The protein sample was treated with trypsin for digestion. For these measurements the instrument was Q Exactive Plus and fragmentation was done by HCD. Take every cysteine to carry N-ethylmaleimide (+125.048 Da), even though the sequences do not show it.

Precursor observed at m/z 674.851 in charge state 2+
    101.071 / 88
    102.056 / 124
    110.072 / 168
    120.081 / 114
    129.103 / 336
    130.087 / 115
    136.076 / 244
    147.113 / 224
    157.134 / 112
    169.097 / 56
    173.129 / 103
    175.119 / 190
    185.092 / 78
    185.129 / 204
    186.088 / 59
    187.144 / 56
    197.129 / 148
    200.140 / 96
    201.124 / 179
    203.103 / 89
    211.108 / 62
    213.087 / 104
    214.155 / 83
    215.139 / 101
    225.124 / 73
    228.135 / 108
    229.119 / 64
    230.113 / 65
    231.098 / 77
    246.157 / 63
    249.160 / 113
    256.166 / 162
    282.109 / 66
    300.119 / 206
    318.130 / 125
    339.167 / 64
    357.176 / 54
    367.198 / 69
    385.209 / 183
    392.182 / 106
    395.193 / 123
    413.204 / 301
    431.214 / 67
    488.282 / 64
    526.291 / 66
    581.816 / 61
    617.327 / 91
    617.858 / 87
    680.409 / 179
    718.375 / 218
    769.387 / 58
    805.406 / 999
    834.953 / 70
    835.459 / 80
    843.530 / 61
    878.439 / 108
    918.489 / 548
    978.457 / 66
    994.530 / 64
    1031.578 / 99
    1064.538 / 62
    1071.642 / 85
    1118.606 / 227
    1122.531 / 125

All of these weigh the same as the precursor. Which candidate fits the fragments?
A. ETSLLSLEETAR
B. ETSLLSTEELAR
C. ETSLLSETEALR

The answer is B, ETSLLSTEELAR.

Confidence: almost certain, 99%
Peak annotations: 102.056 a1, 157.134 internal LA-CO, 173.129 internal SL-CO, 175.119 y1, 185.129 internal LA, 201.124 internal SL, 203.103 a2, 213.087 b2-H2O, 231.098 b2, 246.157 y2, 300.119 b3-H2O, 318.130 b3, 413.204 b4-H2O, 431.214 b4, 488.282 y4, 526.291 b5-H2O, 617.327 y5, 718.375 y6, 805.406 y7, 918.489 y8, 1031.578 y9, 1118.606 y10